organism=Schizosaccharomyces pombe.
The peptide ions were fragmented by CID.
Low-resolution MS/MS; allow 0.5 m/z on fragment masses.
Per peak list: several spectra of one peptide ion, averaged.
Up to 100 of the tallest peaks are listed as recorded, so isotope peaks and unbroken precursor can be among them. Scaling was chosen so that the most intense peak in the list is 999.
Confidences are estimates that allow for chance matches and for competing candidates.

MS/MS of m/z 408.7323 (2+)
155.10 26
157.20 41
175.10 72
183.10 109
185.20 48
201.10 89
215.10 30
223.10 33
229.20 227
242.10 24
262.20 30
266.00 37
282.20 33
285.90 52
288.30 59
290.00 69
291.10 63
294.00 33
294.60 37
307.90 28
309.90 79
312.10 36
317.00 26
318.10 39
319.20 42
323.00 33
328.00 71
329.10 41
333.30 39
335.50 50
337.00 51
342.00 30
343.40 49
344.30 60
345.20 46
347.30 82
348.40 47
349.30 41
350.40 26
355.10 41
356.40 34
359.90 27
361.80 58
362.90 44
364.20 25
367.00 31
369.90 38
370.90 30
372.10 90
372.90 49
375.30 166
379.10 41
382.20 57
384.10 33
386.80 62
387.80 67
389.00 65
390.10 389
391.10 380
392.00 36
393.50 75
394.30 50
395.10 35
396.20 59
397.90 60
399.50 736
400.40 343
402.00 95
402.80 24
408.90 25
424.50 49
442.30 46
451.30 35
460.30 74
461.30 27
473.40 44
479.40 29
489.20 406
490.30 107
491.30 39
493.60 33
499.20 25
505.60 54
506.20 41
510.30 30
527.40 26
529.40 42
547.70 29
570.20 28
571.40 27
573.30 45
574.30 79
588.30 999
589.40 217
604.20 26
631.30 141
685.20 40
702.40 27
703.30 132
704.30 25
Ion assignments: y1 +R at 175.10, y3 +SL at 375.30, y4 +N at 489.20, y5 +V at 588.30, y6 +D at 703.30, b2 +LD at 229.20, a2 at 201.10, p-H2O²⁺ at 399.50, y4 13C at 490.30, y5 13C at 589.40, y6 13C at 704.30
Suggested sequence: LDVNSLR
Estimated confidence: 0.99
Monoisotopic mass: 815.4501 Da
Bond coverage: 5 of 6
Source protein: Multicopy suppressor of chk1 protein 1 (msc1, Q9UT79)
Species: Schizosaccharomyces pombe
Order not shown by the fragments: S5-L6